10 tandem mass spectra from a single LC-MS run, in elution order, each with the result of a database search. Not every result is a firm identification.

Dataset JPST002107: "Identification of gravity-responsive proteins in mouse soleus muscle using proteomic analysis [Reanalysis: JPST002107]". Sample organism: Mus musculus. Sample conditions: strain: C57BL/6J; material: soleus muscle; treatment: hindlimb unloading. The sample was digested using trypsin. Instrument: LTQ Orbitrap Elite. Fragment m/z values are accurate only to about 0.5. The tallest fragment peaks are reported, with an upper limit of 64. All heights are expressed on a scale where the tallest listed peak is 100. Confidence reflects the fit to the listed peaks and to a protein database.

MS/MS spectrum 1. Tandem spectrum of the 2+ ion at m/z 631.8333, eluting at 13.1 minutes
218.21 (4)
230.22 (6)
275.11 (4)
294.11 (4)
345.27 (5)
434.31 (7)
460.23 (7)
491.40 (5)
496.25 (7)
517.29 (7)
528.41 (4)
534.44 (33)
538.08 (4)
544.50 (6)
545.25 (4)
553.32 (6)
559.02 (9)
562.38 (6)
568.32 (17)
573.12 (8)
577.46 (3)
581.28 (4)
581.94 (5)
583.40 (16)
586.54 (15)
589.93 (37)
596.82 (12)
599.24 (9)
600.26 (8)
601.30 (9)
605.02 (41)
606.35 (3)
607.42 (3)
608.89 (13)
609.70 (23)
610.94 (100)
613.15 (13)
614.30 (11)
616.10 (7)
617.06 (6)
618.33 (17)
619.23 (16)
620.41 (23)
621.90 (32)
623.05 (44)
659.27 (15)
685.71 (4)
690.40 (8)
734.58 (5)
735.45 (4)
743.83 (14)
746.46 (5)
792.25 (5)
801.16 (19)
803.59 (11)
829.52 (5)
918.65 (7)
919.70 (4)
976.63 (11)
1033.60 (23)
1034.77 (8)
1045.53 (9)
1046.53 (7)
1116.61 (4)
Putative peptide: TKDDLAK(+57.02)SEAK
ID confidence: 0.70
Next best: other - 0.30
Assignments: 218.21 [y2] | 434.31 [y4] | 690.40 [y6] | 803.59 [y7] | 918.65 [y8] | 1033.60 [y9] | 517.29 [y9++] | 230.22 [b2] | 345.27 [b3] | 460.23 [b4] | 829.52 [b7] | 1045.53 [b9] | 1116.61 [b10] | 559.02 [b10++] | 601.30 [y5-H2O] | 623.05 [precursor-H2O++] | 919.70 [y8 isotope] | 1034.77 [y9 isotope] | 1046.53 [b9 isotope]

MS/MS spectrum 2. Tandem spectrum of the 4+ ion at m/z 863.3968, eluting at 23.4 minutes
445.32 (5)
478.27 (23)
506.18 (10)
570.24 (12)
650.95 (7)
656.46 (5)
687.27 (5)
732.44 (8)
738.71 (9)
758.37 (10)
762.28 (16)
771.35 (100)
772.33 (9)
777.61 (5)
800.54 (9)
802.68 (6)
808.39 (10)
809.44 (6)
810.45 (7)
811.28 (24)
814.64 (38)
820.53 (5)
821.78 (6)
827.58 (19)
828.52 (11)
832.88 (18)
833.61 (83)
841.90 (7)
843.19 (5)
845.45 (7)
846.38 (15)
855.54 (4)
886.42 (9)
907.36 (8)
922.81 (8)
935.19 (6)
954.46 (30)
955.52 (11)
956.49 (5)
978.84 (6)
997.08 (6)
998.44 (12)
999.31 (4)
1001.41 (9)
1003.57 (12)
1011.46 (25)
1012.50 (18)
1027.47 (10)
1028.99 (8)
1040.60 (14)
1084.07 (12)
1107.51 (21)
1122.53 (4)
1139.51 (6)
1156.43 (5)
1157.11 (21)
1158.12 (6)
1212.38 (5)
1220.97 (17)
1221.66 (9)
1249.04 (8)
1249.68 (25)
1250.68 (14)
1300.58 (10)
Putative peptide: not identified

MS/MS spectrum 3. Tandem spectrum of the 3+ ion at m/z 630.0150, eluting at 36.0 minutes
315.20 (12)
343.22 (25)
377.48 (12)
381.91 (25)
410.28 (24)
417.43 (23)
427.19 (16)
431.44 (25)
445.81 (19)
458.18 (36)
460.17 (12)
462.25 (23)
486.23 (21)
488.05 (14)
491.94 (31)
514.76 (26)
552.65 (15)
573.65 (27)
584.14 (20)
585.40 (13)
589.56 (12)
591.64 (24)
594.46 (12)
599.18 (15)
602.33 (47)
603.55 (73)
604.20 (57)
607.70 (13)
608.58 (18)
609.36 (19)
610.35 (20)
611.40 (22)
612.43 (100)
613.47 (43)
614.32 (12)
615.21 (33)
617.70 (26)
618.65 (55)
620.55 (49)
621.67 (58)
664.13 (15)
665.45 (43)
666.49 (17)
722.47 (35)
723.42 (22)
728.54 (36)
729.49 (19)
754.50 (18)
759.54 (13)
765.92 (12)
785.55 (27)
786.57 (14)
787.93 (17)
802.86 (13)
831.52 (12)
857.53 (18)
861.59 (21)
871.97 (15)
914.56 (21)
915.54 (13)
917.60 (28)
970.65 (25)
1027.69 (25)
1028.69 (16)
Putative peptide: ARPEPNPVIEGDLK(+57.02)PAK
ID confidence: 0.35
Next best: ARPEPNPVIE(+57.02)GDLKPAK - 0.25; ARPEPNPVIEGD(+57.02)LKPAK - 0.10; other - 0.30
The site of the modification is ambiguous.
Assignments (best match): 315.20 [y3] | 613.47 [y5] | 728.54 [y6] | 785.55 [y7] | 914.56 [y8] | 458.18 [y8++] | 1027.69 [y9] | 612.43 [y11++] | 665.45 [b6] | 381.91 [b7++] | 861.59 [b8] | 431.44 [b8++] | 488.05 [b9++] | 552.65 [b10++] | 614.32 [y5 isotope] | 666.49 [b6 isotope] | 729.49 [y6 isotope] | 786.57 [y7 isotope] | 915.54 [y8 isotope] | 1028.69 [y9 isotope]

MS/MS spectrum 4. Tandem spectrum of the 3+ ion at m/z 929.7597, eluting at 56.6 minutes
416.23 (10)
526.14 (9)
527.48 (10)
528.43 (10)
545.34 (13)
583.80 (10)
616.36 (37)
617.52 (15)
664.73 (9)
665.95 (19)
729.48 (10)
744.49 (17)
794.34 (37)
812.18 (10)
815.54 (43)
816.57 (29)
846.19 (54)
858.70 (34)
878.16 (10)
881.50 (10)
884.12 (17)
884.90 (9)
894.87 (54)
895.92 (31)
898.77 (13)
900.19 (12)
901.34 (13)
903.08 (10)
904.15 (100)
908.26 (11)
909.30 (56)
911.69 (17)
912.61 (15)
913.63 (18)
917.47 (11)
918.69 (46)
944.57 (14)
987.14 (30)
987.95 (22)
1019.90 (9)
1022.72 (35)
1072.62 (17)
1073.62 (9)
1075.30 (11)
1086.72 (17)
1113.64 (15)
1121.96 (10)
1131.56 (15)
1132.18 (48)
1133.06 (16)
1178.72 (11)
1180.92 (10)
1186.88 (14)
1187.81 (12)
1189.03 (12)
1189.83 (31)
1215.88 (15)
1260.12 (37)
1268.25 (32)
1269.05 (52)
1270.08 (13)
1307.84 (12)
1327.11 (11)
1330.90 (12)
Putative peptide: HDC(+57.02)DLLREQYEEEQES(-18.01)KAELQR
ID confidence: 0.70
Next best: HDC(+57.02)DLLREQYEEE(-18.01)QESKAELQR - 0.05; HDC(+57.02)DLLREQYEEEQE(-18.01)SKAELQR - 0.05; other - 0.20
The site of the modification is ambiguous.
Assignments (best match): 416.23 [y3] | 545.34 [y4] | 616.36 [y5] | 744.49 [y6] | 664.73 [y11++] | 729.48 [y12++] | 1268.25 [y20++] | 665.95 [b10++] | 1022.72 [b16++] | 1086.72 [b17++] | 1186.88 [b19++] | 617.52 [y5 isotope]

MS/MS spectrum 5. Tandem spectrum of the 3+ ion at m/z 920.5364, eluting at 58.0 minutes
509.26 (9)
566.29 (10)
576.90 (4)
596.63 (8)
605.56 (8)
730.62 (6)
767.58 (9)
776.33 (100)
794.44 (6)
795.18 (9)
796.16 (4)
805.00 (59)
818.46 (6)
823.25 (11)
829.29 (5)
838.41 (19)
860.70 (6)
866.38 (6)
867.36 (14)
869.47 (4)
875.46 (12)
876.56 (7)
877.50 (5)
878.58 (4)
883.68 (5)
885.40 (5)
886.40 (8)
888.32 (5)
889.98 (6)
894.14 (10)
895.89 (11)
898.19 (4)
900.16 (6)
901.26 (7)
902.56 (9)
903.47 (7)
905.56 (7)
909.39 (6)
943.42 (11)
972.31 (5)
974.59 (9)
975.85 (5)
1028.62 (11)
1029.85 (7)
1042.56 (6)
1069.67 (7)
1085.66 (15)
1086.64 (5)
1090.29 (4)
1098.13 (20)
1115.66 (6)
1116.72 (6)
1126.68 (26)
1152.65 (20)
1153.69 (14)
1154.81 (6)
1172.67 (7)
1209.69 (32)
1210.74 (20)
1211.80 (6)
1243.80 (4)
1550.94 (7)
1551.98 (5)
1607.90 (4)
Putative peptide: SKRPIPISTTAPPIQSPLPVIPH(+57.02)QK
ID confidence: 0.20
Next best: SK(+57.02)RPIPISTTAPPIQSPLPVIPHQK - 0.10; other - 0.70
The site of the modification is ambiguous.
Assignments (best match): 566.29 [y4] | 875.46 [y7] | 1085.66 [y9] | 1172.67 [y10] | 1607.90 [y14] | 1152.65 [b11] | 576.90 [b11++] | 730.62 [b14++] | 794.44 [b15++] | 838.41 [b16++] | 886.40 [b17++] | 943.42 [b18++] | 1098.13 [b21++] | 876.56 [y7 isotope] | 1086.64 [y9 isotope] | 1153.69 [b11 isotope]

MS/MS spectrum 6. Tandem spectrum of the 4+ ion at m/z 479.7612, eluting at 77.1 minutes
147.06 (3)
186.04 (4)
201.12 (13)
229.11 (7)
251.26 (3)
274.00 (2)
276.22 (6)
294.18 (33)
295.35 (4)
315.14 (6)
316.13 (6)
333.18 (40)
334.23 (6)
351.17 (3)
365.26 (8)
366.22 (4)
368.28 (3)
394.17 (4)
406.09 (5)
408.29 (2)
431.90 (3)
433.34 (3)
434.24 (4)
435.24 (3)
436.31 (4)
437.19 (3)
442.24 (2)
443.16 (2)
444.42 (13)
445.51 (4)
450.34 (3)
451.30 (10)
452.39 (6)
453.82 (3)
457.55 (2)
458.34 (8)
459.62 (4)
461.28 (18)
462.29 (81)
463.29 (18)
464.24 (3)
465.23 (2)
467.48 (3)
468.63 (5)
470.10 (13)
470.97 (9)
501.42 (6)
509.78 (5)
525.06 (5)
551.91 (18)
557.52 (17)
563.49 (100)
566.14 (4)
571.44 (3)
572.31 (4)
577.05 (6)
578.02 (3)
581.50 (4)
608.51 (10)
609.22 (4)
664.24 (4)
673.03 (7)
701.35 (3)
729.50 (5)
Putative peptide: DIDDLELTLAKVEKE(+57.02)K
ID confidence: 0.50
Next best: DIDDLELTLAKVEK(+57.02)EK - 0.15; other - 0.35
The site of the modification is ambiguous.
Assignments (best match): 147.06 [y1] | 333.18 [y2] | 461.28 [y3] | 551.91 [y9++] | 608.51 [y10++] | 563.49 [y14+++] | 229.11 [b2] | 701.35 [b6] | 458.34 [b8++] | 557.52 [y14-H2O+++] | 201.12 [a2]

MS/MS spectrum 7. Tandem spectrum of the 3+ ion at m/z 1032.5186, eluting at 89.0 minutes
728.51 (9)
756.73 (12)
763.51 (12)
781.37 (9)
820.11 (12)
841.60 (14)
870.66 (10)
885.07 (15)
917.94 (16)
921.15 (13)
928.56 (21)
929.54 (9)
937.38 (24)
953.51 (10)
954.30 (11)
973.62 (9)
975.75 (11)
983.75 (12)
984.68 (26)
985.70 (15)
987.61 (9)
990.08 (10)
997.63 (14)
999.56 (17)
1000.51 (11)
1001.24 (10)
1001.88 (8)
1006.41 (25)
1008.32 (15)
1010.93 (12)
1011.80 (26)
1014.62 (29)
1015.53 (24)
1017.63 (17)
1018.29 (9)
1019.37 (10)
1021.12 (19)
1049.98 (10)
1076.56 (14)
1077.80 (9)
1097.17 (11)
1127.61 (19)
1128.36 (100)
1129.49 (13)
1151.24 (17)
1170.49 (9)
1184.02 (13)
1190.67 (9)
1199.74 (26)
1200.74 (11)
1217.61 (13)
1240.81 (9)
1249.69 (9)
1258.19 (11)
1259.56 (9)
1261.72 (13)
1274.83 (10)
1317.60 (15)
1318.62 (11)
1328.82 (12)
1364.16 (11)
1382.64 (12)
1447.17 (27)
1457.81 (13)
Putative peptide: (+57.02)-KQLEAEKLELQSALEEAEASLEHEEGK
ID confidence: 0.40
Next best: K(+57.02)QLEAEKLELQSALEEAEASLEHEEGK - 0.15; KQLE(+57.02)AEKLELQSALEEAEASLEHEEGK - 0.10; KQLEAE(+57.02)KLELQSALEEAEASLEHEEGK - 0.10; other - 0.25
The site of the modification is ambiguous.
Assignments (best match): 728.51 [y6] | 841.60 [y7] | 928.56 [y8] | 999.56 [y9] | 1199.74 [y11] | 1328.82 [y12] | 1457.81 [y13] | 997.63 [b8] | 763.51 [b13++] | 820.11 [b14++] | 984.68 [b17++] | 1128.36 [b20++] | 929.54 [y8 isotope] | 1000.51 [y9 isotope] | 1200.74 [y11 isotope]

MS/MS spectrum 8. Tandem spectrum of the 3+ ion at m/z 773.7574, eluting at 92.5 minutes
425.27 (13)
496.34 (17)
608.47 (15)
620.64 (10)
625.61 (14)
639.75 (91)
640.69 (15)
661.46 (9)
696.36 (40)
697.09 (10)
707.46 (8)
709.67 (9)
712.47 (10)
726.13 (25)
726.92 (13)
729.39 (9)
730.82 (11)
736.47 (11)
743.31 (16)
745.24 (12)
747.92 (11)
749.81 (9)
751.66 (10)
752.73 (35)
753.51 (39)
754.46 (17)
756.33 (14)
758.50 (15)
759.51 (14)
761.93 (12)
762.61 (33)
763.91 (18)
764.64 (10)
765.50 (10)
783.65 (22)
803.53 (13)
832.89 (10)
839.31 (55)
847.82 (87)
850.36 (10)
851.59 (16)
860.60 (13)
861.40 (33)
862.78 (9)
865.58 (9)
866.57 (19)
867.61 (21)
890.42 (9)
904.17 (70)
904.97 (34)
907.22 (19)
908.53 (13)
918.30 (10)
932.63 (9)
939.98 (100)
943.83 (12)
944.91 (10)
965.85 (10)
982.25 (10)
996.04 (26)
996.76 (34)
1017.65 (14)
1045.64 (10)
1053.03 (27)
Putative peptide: QSILAIQN(+0.98)EVEKVIQSYSIR
ID confidence: 0.80
Next best: QSILAIQ(+0.98)NEVEKVIQSYSIR - 0.05; QSILAIQNEVEKVIQ(+0.98)SYSIR - 0.05
The site of the modification is ambiguous.
Assignments (best match): 753.51 [y6] | 866.57 [y7] | 661.46 [y11++] | 726.13 [y12++] | 783.65 [y13++] | 904.17 [y15++] | 939.98 [y16++] | 996.04 [y17++] | 496.34 [b5-NH3] | 608.47 [b6-H2O or y5-NH3] | 736.47 [b7-H2O or y6-NH3] | 847.82 [y14++ or b15++]

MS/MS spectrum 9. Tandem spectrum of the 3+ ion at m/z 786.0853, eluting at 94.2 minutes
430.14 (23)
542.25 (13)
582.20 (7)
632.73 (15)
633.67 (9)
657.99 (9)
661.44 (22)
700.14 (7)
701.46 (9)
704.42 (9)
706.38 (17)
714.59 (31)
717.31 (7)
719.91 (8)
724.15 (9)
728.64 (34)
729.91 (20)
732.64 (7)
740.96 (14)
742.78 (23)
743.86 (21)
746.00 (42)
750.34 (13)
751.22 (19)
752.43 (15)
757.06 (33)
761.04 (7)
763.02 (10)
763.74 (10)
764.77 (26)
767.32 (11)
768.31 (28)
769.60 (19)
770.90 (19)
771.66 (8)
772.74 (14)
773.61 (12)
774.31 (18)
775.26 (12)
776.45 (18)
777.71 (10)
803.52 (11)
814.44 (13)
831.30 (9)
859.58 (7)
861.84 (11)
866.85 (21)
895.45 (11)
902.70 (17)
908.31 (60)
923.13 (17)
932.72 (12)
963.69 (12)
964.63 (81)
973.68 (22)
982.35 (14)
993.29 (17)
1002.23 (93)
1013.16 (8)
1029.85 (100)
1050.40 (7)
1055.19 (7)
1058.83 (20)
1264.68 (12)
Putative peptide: (+57.02)-LKGADPEDVITGAFKVLDPEGK
ID confidence: 0.20
Next best: LK(+57.02)GADPEDVITGAFKVLDPEGK - 0.15; other - 0.65
The site of the modification is ambiguous.
Assignments (best match): 430.14 [y4] | 757.06 [y7] | 859.58 [y16++] | 908.31 [y17++] | 1029.85 [y20++] | 542.25 [b5] | 768.31 [b7] | 982.35 [b9] | 750.34 [b7-H2O] | 751.22 [b7-NH3]

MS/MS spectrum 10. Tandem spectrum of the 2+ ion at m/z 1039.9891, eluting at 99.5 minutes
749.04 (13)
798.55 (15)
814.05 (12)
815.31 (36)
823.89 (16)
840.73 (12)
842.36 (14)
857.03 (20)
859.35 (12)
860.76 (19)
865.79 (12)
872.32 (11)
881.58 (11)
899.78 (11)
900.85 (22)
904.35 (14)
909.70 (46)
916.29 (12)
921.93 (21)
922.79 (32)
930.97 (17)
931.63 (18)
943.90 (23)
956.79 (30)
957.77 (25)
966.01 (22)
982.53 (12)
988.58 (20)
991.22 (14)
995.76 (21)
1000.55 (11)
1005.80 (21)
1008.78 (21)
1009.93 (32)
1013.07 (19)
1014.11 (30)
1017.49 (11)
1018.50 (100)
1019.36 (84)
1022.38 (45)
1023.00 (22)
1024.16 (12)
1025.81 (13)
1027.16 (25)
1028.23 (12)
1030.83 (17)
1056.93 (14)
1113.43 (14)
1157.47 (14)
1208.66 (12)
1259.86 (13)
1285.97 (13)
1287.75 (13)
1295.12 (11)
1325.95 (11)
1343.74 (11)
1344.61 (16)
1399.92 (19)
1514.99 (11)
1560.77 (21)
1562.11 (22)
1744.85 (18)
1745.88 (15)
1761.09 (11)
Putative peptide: no confident match